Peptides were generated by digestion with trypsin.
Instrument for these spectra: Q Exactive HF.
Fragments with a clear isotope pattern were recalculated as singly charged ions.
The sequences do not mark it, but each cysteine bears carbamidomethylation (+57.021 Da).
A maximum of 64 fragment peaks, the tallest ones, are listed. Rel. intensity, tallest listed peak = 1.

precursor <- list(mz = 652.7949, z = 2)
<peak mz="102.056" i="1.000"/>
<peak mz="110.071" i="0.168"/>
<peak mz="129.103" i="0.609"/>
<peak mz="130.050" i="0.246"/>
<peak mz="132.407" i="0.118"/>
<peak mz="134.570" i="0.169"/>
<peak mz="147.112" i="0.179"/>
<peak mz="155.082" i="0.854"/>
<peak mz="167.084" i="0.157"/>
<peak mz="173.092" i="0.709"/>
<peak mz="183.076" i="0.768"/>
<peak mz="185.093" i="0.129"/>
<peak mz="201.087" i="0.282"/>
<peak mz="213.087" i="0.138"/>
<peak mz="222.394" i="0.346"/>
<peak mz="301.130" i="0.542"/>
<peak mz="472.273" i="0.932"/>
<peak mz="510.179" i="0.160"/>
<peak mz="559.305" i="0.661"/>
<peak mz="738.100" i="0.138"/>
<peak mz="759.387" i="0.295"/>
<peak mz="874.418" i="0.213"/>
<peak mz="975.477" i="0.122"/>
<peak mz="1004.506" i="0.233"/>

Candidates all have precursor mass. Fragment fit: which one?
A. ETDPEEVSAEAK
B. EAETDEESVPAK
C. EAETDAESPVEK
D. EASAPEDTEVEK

EAETDAESPVEK, option C. Matched fragment ions of the b and y series: 1 for A, 5 for B, 7 for C and 2 for D.

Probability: 0.99
Matched peaks: 102.056 -> a1 | 129.103 -> y1-H2O | 147.112 -> y1 | 173.092 -> a2 | 183.076 -> b2-H2O | 185.093 -> SP internal | 201.087 -> b2 | 472.273 -> y4 | 559.305 -> y5 | 759.387 -> y7 | 874.418 -> y8 | 975.477 -> y9